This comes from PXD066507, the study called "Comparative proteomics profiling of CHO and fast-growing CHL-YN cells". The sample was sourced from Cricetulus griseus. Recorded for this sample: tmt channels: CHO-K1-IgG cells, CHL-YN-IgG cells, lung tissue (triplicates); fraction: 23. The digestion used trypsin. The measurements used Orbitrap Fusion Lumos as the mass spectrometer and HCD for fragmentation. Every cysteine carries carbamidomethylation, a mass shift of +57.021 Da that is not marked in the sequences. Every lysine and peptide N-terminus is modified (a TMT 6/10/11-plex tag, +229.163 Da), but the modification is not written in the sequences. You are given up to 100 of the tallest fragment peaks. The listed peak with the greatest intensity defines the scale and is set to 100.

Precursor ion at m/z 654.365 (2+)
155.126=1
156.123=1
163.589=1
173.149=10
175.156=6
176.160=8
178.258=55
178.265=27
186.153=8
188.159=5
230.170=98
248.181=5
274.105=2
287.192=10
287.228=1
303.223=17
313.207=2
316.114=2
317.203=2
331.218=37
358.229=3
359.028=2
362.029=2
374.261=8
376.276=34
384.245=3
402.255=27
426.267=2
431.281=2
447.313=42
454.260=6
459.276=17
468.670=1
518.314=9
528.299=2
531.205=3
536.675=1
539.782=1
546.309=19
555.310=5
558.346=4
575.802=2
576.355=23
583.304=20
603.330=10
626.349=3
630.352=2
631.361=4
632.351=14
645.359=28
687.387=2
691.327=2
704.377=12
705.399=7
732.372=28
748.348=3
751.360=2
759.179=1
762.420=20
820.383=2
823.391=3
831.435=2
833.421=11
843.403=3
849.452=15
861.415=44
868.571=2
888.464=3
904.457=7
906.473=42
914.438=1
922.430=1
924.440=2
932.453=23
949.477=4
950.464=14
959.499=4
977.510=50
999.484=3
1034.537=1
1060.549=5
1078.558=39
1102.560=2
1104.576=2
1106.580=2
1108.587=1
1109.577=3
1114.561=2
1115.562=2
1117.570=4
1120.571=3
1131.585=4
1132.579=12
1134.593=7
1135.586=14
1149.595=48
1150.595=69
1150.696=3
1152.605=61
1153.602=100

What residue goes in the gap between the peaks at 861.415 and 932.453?
Delta = 71.038; match: alanine (A) (residue mass 71.037).

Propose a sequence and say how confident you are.
TAGSGEEAK
Assignment confidence: secure
Close rivals: none close

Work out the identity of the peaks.
cleaved tag at 230.170, y8 at 977.510, b7 at 861.415, y2 at 447.313, y7 at 906.473, b1 at 331.218, y1 at 376.276, precursor-H2O++ at 645.359, b6 at 732.372, b2 at 402.255, b8 at 932.453, y3 at 576.355, y5 at 762.420, b4 at 546.309, b3 at 459.276, a1 at 303.223, y6 at 849.452, a6 at 704.377, a7 at 833.421, b5 at 603.330, a4 at 518.314, a2 at 374.261, y4 at 705.399, a8 at 904.457, y3-H2O at 558.346, y8-H2O at 959.499, b7-H2O at 843.403, y7-H2O at 888.464, b2-H2O at 384.245, int. SGE at 274.105, int. GEE at 316.114, a3 at 431.281, y6-H2O at 831.435, b4-H2O at 528.299, y4-H2O at 687.387, b8-H2O at 914.438